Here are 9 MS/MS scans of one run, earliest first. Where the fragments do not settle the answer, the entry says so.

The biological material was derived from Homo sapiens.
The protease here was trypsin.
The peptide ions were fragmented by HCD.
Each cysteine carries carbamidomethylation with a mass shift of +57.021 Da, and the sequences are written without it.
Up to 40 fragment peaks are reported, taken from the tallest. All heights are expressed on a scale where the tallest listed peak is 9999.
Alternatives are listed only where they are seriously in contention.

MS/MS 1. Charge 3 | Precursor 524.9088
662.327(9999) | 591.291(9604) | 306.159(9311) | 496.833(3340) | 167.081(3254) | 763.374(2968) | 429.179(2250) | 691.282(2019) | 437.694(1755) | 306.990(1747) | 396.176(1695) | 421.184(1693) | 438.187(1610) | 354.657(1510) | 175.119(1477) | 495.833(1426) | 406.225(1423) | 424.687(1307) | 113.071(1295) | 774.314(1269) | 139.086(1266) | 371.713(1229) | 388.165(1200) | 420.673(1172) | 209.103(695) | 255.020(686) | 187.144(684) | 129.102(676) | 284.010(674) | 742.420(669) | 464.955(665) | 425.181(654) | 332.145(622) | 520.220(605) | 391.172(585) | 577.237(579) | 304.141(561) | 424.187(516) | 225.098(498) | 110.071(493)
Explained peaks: 175.119 (y1 +R) | 306.159 (y2 +M) | 421.184 (y3 +D) | 591.291 (y5 +GL) | 662.327 (y6 +A) | 763.374 (y7 +T) | 520.220 (b11++) | 167.081 (b2-H2O) | 304.141 (b3-H2O) | 391.172 (b4-H2O) | 577.237 (b6-H2O) | 691.282 (b7-H2O) | 209.103 (int(AH)) | 225.098 (int(HS)) | 110.071 (immonium H)
What it could be:
- [+42.0106]-AAHSEGNTTAGLDMR: confident, 99%

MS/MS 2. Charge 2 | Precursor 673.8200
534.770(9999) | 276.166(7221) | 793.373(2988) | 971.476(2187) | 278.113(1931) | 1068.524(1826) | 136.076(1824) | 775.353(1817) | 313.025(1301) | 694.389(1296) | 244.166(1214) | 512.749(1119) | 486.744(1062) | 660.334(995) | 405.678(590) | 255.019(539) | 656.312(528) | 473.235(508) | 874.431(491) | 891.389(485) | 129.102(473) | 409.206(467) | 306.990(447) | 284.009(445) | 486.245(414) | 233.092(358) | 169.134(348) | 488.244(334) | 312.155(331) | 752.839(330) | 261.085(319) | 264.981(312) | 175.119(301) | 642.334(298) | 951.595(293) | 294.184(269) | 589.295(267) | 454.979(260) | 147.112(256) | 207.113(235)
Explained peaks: 175.119 (y1 +R) | 276.166 (y2 +T) | 488.244 (y4 +PD) | 589.295 (y5 +T) | 660.334 (y6 +A) | 775.353 (y7 +D) | 874.431 (y8 +V) | 971.476 (y9 +P) | 486.245 (y9++) | 1068.524 (y10 +P) | 534.770 (y10++) | 278.113 (b2 +YN) | 261.085 (b2-NH3) | 294.184 (int(PPV)) | 312.155 (int(PVD)) | 409.206 (int(PPVD)) | 136.076 (immonium Y) | 486.744 (y9++ isotope)
What it could be:
- YNPPVDATPDTR as its M+1 isotope: fairly confident, 90%

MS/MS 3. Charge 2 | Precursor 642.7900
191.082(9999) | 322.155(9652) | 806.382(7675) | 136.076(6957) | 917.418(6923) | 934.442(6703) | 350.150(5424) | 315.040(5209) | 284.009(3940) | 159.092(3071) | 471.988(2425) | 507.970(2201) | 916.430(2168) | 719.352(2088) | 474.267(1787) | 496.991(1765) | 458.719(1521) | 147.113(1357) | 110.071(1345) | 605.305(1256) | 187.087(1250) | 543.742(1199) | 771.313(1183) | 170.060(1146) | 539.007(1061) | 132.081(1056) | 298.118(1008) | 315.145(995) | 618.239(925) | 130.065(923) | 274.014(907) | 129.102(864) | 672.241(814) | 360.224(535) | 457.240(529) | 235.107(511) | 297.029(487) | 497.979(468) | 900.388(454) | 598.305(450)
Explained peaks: 147.113 (y1 +K) | 360.224 (y3 +NV) | 474.267 (y4 +N) | 605.305 (y5 +M) | 719.352 (y6 +N) | 806.382 (y7 +S) | 934.442 (y8 +Q) | 350.150 (b2 +YW) | 129.102 (y1-H2O) | 457.240 (y4-NH3) | 916.430 (y8-H2O) | 917.418 (y8-NH3) | 458.719 (y8-H2O++) | 322.155 (a2) | 315.145 (int(WQ)) | 136.076 (immonium Y) | 159.092 (immonium W)
What it could be:
- YWQSNMNNVK as its M+1 isotope: fairly confident, 90%

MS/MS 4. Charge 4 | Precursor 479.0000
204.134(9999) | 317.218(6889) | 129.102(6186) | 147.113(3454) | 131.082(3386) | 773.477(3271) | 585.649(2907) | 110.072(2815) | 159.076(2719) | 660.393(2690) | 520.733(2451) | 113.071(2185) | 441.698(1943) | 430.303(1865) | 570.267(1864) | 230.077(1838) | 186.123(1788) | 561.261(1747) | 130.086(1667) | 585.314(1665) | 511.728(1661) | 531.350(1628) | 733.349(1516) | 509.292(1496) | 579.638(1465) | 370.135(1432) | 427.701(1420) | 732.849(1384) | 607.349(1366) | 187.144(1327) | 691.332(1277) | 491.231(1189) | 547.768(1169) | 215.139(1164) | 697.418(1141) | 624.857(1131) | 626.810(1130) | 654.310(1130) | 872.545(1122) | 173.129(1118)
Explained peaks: 147.113 (y1 +K) | 204.134 (y2 +G) | 317.218 (y3 +I) | 430.303 (y4 +L) | 531.350 (y5 +T) | 660.393 (y6 +E) | 773.477 (y7 +I) | 872.545 (y8 +V) | 697.418 (y12++) | 585.314 (y15+++ +NDM) | 159.076 (b2 +GT) | 520.733 (b9++) | 570.267 (b10++ +V) | 626.810 (b11++ +I) | 691.332 (b12++ +E) | 129.102 (y1-H2O) | 130.086 (y1-NH3) | 186.123 (y2-H2O) | 624.857 (y11-NH3++) | 370.135 (b4-H2O) | 511.728 (b9-H2O++) | 561.261 (b10-H2O++) | 732.849 (b13-H2O++) | 131.082 (a2) | 187.144 (int(TL-CO)) | 215.139 (int(TL)) | 230.077 (int(ND)) | 110.072 (immonium H) | 585.649 (y15+++ isotope) | 733.349 (b13-H2O++ isotope)
What it could be:
- GTNDMKQQHVIETLIGK as its M+1 isotope: fairly confident, 85%

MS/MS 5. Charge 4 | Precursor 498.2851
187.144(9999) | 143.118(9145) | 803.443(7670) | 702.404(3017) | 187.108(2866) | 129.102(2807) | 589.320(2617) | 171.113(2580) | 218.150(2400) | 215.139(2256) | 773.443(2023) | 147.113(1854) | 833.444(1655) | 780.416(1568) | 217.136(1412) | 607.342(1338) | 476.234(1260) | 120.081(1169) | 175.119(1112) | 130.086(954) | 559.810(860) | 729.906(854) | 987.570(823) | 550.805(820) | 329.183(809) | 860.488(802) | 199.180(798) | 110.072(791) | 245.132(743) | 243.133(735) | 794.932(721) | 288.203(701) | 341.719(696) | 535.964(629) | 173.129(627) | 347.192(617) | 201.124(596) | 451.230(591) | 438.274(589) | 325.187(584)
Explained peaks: 147.113 (y1 +K) | 218.150 (y2 +A) | 347.192 (y3 +E) | 476.234 (y4 +E) | 589.320 (y5 +I) | 702.404 (y6 +I) | 833.444 (y7 +M) | 729.906 (y13++) | 803.443 (y14++ +F) | 535.964 (y14+++) | 607.342 (y16+++ +TI) | 171.113 (b2 +AV) | 129.102 (y1-H2O) | 130.086 (y1-NH3) | 201.124 (y2-NH3) | 329.183 (y3-H2O) | 794.932 (y14-NH3++) | 143.118 (a2) | 187.144 (int(TI-CO)) | 215.139 (int(TI)) | 217.136 (int(MI-CO)) | 243.133 (int(IE)) | 245.132 (int(MI)) | 120.081 (immonium F)
What it could be:
- AVTIFIRGGNKMIIEEAK: confident, 99%

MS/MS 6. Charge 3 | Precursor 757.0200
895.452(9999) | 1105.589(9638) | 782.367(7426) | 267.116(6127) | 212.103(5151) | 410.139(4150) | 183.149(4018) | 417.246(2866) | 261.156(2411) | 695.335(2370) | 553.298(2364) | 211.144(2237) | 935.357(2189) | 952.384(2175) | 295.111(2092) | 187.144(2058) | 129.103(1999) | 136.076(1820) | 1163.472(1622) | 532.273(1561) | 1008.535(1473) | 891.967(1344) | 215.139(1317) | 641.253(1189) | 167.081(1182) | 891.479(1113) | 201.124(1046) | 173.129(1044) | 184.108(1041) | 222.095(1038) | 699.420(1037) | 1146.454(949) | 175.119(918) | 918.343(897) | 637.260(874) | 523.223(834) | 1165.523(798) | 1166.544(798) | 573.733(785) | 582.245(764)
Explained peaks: 261.156 (y2 +NK) | 417.246 (y4 +GV) | 532.273 (y5 +D) | 695.335 (y6 +Y) | 782.367 (y7 +S) | 895.452 (y8 +I) | 1008.535 (y9 +I) | 1105.589 (y10 +P) | 553.298 (y10++) | 295.111 (b2 +MY) | 410.139 (b3 +D) | 523.223 (b4 +L) | 637.260 (b5 +N) | 952.384 (b8 +SNN) | 129.103 (y1-H2O) | 935.357 (b8-NH3) | 1146.454 (b10-H2O) | 267.116 (a2) | 173.129 (int(IS-CO)) | 183.149 (int(PI-CO)) | 184.108 (int(NP-CO)) | 201.124 (int(IS)) | 211.144 (int(PI)) | 212.103 (int(NP)) | 136.076 (immonium Y)
What it could be:
- MYDLNSNNPN[+0.9840]PIISYDGVNK: tentative, 55%
- MYDLNSNNPNPIISYDGVNK as its M+1 isotope: tentative, 40%

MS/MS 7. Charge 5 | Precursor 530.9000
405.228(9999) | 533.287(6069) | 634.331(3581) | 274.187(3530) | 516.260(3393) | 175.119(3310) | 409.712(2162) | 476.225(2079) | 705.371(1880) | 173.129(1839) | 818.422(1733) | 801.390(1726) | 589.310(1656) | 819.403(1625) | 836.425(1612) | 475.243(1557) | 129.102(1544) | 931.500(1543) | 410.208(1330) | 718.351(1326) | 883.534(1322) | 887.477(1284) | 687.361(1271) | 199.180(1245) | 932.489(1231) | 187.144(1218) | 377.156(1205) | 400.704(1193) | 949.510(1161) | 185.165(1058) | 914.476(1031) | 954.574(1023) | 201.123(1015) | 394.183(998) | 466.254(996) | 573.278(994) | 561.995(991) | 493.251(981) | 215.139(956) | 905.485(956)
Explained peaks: 175.119 (y1 +R) | 274.187 (y2 +V) | 405.228 (y3 +M) | 533.287 (y4 +Q) | 634.331 (y5 +T) | 705.371 (y6 +A) | 905.485 (y8 +SL) | 394.183 (b3 +QQH) | 493.251 (b4 +V) | 836.425 (b7 +IET) | 949.510 (b8 +L) | 516.260 (y4-NH3) | 687.361 (y6-H2O) | 887.477 (y8-H2O) | 377.156 (b3-NH3) | 475.243 (b4-H2O) | 476.225 (b4-NH3) | 589.310 (b5-NH3) | 718.351 (b6-NH3) | 818.422 (b7-H2O) | 819.403 (b7-NH3) | 409.712 (b7-H2O++) | 931.500 (b8-H2O) | 932.489 (b8-NH3) | 466.254 (b8-H2O++) | 173.129 (int(IS-CO)) | 187.144 (int(TL-CO)) | 201.123 (int(IS)) | 215.139 (int(TL))
What it could be:
- QQHVIETLIGKKQ[+0.9840]QISLATQMVR: tentative, 45%
- QQHVIETLIGKKQQ[+0.9840]ISLATQMVR: tentative, 40%
- QQHVIETLIGKKQQISLATQMVR as its M+1 isotope: doubtful, 15%

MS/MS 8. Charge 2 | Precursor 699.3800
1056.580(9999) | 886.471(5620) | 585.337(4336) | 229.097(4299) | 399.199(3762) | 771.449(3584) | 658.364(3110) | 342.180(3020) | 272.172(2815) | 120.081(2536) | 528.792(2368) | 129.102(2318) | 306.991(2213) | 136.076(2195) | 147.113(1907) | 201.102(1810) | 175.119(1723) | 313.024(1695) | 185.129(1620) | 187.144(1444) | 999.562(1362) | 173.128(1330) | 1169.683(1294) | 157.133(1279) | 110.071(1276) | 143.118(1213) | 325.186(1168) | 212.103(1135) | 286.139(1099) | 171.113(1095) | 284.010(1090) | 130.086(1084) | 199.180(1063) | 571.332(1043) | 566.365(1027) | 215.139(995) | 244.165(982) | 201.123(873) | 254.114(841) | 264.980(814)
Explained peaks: 175.119 (y1 +R) | 272.172 (y2 +P) | 571.332 (y5 +NGK) | 658.364 (y6 +S) | 771.449 (y7 +L) | 886.471 (y8 +D) | 999.562 (y9 +L) | 1056.580 (y10 +G) | 528.792 (y10++) | 585.337 (y11++ +I) | 229.097 (b1 +[+42.0106]-W) | 342.180 (b2 +I) | 399.199 (b3 +G) | 201.102 (a1) | 143.118 (int(IG-CO)) | 171.113 (int(IG)) | 173.128 (int(LS-CO)) | 201.123 (int(LS)) | 286.139 (int(GLD))
What it could be:
- [+42.0106]-WIGLDLSNGKPR: confident, 99%

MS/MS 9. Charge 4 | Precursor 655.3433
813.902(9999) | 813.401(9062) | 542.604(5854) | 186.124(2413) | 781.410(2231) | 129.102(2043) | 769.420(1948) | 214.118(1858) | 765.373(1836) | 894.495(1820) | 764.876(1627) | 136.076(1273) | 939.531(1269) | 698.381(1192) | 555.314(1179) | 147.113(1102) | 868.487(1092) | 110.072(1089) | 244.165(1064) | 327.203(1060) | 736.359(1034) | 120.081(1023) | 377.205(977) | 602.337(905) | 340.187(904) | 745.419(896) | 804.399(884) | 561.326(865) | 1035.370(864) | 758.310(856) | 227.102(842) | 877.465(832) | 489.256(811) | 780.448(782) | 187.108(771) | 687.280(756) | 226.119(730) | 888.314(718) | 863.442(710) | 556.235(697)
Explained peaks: 147.113 (y1 +K) | 377.205 (y3 +TE) | 561.326 (y5 +AL) | 698.381 (y6 +H) | 769.420 (y7 +A) | 868.487 (y8 +V) | 939.531 (y9 +A) | 736.359 (y15++) | 764.876 (y16++ +G) | 813.401 (y17++ +P) | 542.604 (y17+++) | 214.118 (b2 +NV) | 327.203 (b3 +L) | 555.314 (b5 +LD) | 781.410 (b7 +PQ[+0.9840]) | 894.495 (b8 +L) | 129.102 (y1-H2O) | 804.399 (y17-H2O++) | 877.465 (b8-NH3) | 186.124 (a2) | 227.102 (int(PQ[+0.9840])) | 340.187 (int(PQ[+0.9840]L)) | 110.072 (immonium H) | 765.373 (y16++ isotope) | 813.902 (y17++ isotope)
What it could be:
- NVLLDPQ[+0.9840]LVPGGGASEMAVAHALTEK: confident, 99%